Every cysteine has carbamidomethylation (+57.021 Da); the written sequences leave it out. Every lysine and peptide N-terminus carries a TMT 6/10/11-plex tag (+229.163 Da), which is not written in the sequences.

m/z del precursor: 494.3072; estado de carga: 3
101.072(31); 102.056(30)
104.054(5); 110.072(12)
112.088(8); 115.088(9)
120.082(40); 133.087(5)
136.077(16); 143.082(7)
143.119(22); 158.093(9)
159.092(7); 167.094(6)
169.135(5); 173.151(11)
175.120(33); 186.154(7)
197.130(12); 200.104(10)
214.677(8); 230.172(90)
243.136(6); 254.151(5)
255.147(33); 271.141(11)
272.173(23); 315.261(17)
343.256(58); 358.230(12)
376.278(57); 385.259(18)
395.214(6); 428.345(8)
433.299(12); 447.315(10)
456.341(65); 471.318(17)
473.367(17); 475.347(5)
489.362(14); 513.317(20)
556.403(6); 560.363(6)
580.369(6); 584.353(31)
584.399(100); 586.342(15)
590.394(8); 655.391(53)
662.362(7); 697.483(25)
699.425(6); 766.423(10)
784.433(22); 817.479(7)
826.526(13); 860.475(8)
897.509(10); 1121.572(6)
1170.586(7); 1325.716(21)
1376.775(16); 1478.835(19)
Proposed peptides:
  LIQLEAAQLPR (almost certain, 99%)
Mods: only the fixed ones
Monoisotopic mass: 1479.8976 Da
Mass error: +1.5 ppm
Share of listed intensity explained: 62%
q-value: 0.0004
Taxon: Cupriavidus necator
Peak identities: Q immonium 101.072; E immonium 102.056; R-NH3 immonium 112.088; int(AA-CO) 115.088; int(AA) 143.082; y1-NH3+ 158.093; y1+ 175.120; int(AQ) 200.104; intact tag 230.172; int(LE) 243.136; y2-NH3+ 255.147; int(AAQ) 271.141; y2+ 272.173; a1+ 315.261; b1+ 343.256; y3+ 385.259; a2+ 428.345; b2+ 456.341; y4+ 513.317; a3+ 556.403; y5+ 584.353; b3+ 584.399; y6+ 655.391; b4+ 697.483; y7-H2O+ 766.423; y7+ 784.433; b5+ 826.526

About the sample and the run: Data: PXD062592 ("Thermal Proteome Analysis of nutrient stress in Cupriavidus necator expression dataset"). Material from Cupriavidus necator H16 was analysed. Experimental condition: strain: H16; material: cells. The proteins underwent trypsin digestion. Instrument for these spectra: Q Exactive. Fragment peaks have been charge-reduced to 1+ wherever their charge could be determined.